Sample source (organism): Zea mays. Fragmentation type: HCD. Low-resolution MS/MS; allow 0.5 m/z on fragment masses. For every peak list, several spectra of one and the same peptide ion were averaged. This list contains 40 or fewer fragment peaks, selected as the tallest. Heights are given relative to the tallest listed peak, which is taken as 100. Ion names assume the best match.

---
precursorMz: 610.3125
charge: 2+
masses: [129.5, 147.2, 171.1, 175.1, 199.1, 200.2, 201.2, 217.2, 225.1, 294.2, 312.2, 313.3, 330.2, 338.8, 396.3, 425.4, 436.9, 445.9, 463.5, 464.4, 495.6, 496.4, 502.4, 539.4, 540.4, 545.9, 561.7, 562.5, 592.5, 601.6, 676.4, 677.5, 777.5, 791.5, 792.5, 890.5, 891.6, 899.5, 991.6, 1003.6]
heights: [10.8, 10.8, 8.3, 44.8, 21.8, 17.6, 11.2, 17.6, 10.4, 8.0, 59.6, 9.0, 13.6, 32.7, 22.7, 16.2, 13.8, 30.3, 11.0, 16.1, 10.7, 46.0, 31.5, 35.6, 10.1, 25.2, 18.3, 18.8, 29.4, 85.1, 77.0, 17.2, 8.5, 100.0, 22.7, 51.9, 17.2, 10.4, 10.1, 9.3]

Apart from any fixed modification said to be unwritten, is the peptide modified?
Nope.

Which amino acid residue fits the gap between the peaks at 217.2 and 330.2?
gap=113.0; residue=leucine or isoleucine (L/I); residue mass=113.1

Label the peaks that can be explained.
175.1 = y1+ +R, 312.2 = y2+ +H, 425.4 = y3+ +I, 539.4 = y4+ +N, 676.4 = y5+ +H, 338.8 = y5++, 791.5 = y6+ +D, 396.3 = y6++, 890.5 = y7+ +V, 445.9 = y7++, 1003.6 = y8+ +L, 502.4 = y8++, 545.9 = y9++ +S, 217.2 = b2+ +ES, 330.2 = b3+ +L, 294.2 = y2-H2O+, 436.9 = y7-H2O++, 199.1 = b2-H2O+, 777.5 = b7-H2O+, 601.6 = precursor-H2O++, 540.4 = y4+ isotope, 677.5 = y5+ isotope, 792.5 = y6+ isotope, 891.6 = y7+ isotope

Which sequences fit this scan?
1) ESLVDHNIHR (secure)

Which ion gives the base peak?
Identity of m/z 791.5: y6+ - the last 6 residues (DHNIHR), charge 1+.

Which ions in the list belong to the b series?
b2 and b3.

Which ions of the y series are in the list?
y1, y2, y3, y4, y5, y6, y7, y8 and y9.

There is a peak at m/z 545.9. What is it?
m/z 545.9 corresponds to y9++, i.e. the last 9 residues (SLVDHNIHR), charge 2+.